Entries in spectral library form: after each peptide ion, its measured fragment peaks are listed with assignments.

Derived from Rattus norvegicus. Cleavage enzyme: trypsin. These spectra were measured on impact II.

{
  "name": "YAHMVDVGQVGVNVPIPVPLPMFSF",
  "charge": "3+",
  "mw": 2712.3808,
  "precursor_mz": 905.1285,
  "mzs": [169.13,183.15,197.13,201.10,207.11,211.14,229.10,229.12,235.11,253.11,272.13,294.18,308.20,370.21,372.17,376.17,383.16,407.27,447.19,455.26,475.22,503.21,516.29,602.27,615.40,617.40,628.28,717.30,797.46,816.37,839.41,873.39,890.42,983.53,1001.44,1100.51,1159.53,1244.66,1429.72,1470.72],
  "intensities": [17.7,17.3,37.7,48.0,20.8,69.7,44.8,23.7,17.9,30.2,22.2,21.9,27.8,15.8,71.9,25.0,15.3,30.8,28.6,19.8,17.8,39.3,23.8,23.3,39.8,20.3,66.3,40.1,51.8,61.6,20.7,38.4,19.9,39.4,100.0,28.7,20.8,21.8,46.5,24.4],
  "ann": ["","internal-PI-CO","","","a2","internal-PI","internal-PM","","b2","y2","","internal-PVP","internal-PIP","internal-VGVN","b3","internal-PMF","","internal-VPIP","","","","b4","","b5","","internal-PIPVPL","y5","b6","","b7","","b8","","","b9","b10","","y11","",""]
}
Confidence: 0.99

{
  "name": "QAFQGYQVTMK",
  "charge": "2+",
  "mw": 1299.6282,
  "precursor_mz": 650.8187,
  "mzs": [155.08,165.10,172.11,200.10,203.12,232.14,251.10,278.15,302.15,330.04,330.14,333.15,347.17,349.15,379.20,387.20,440.19,457.22,460.18,478.22,478.27,509.13,514.24,515.23,560.24,606.33,641.82,642.31,677.30,698.86,723.34,769.39,805.36,826.41,904.42,937.44,954.47,1086.57,1101.52,1101.57],
  "intensities": [10.8,12.0,15.1,18.1,13.6,11.9,10.6,14.5,12.0,9.2,13.9,14.1,60.3,38.7,45.8,9.3,10.4,15.5,17.2,24.2,19.0,9.9,11.8,25.4,10.1,30.1,13.3,20.2,17.0,10.2,13.8,14.2,13.0,100.0,26.3,45.3,66.8,12.9,49.1,14.9],
  "ann": ["","","a2","b2","","","","y2","","","b3-NH3","","b3","internal-QGY","y3","","","b4-H2O","","","y4","","b5-H2O","b5-NH3","","y5","precursor-H2O++","precursor-NH3++","b6-H2O","","","y6","b7-H2O","y7","b8-H2O","y8-NH3","y8","","y9",""]
}
Confidence: 0.99

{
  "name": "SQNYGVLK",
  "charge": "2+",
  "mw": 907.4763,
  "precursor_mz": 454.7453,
  "mzs": [188.11,199.07,210.09,217.09,225.04,227.10,228.08,260.20,272.12,278.11,288.10,298.12,306.18,318.18,330.14,335.13,345.18,359.27,389.15,416.28,426.20,429.14,434.20,446.17,477.23,490.12,517.23,535.25,538.26,565.89,570.34,579.36,589.33,611.34,657.34,676.36,693.39,787.39,804.43,821.45],
  "intensities": [33.2,10.6,9.5,10.7,13.1,11.0,10.8,27.9,9.8,23.4,11.0,13.2,8.8,11.3,16.1,41.2,8.8,16.7,14.4,29.6,11.3,14.7,13.9,28.7,18.7,9.5,9.6,11.1,8.8,9.0,8.9,45.8,9.8,19.6,8.7,12.6,100.0,10.1,40.9,13.4],
  "ann": ["a2","b2-NH3","","","","","","","","internal-NY","","","","","b3","","","y3","","y4","","","internal-NYGV","","","","","","","","","y5","","","","y6-NH3","y6","","y7-NH3","y7"]
}
Confidence: 0.99